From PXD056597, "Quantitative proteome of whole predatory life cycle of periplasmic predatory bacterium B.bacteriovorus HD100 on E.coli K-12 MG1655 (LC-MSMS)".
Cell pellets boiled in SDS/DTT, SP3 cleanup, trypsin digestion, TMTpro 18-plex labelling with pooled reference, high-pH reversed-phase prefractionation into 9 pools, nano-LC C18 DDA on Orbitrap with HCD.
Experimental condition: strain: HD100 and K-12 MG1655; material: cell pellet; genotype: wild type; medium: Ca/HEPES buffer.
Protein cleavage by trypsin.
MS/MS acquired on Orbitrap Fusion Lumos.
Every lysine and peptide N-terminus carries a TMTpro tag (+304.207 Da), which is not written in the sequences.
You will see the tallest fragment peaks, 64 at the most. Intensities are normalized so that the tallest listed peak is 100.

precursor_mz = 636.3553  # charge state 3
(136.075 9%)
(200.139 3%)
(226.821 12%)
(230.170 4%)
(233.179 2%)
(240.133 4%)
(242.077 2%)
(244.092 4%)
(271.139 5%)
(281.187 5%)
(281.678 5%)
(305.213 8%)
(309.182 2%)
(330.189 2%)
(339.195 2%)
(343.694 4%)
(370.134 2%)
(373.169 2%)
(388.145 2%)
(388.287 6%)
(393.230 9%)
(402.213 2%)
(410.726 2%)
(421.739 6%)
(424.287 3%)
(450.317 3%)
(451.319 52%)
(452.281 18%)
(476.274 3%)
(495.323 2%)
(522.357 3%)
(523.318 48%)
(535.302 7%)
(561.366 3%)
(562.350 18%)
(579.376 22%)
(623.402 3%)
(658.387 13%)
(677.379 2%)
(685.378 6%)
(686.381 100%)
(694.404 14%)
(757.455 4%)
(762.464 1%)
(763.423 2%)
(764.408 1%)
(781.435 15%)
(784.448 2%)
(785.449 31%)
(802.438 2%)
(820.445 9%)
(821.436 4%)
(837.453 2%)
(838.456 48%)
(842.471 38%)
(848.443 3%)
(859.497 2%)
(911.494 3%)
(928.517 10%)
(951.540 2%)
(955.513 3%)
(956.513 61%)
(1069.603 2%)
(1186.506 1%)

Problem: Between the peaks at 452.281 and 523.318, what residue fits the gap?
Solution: Gap 71.037: alanine (A), residue mass 71.037.

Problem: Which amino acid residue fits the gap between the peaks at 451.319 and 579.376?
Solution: The observed gap, 128.057, agrees with the residue mass of glutamine (Q), 128.059.

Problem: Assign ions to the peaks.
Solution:
| m/z | ion |
|---|---|
| 136.08 | imm. Y |
| 244.09 | internal DQ |
| 271.14 | internal VGN |
| 281.68 | y2-NH3²⁺ |
| 305.21 | tag ion |
| 339.20 | y3-NH3²⁺ |
| 373.17 | internal IGSD |
| 388.15 | internal GSDQ |
| 410.73 | y5-H2O²⁺ |
| 424.29 | a1 |
| 451.32 | y1 |
| 452.28 | b1 |
| 476.27 | y6²⁺ |
| 495.32 | a2 |
| 523.32 | b2 |
| 561.37 | y2-H2O |
| 562.35 | y2-NH3 |
| 579.38 | y2 |
| 658.39 | a3 |
| 677.38 | y3-NH3 |
| 686.38 | b3 |
| 694.40 | y3 |
| 757.46 | a4 |
| 763.42 | y4-H2O |
| 764.41 | y4-NH3 |
| 781.44 | y4 |
| 785.45 | b4 |
| 820.45 | y5-H2O |
| 821.44 | y5-NH3 |
| 838.46 | y5 |
| 842.47 | b5 |
| 928.52 | a6 |
| 951.54 | y6 |
| 956.51 | b6 |
| 1069.60 | b7 |

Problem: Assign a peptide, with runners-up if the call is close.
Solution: FAYVGNIGSDQK
Probability correct: 99%
Other candidates: none

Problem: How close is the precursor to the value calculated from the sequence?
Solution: With a calculated m/z of 636.3555, the error comes to -0.3 ppm.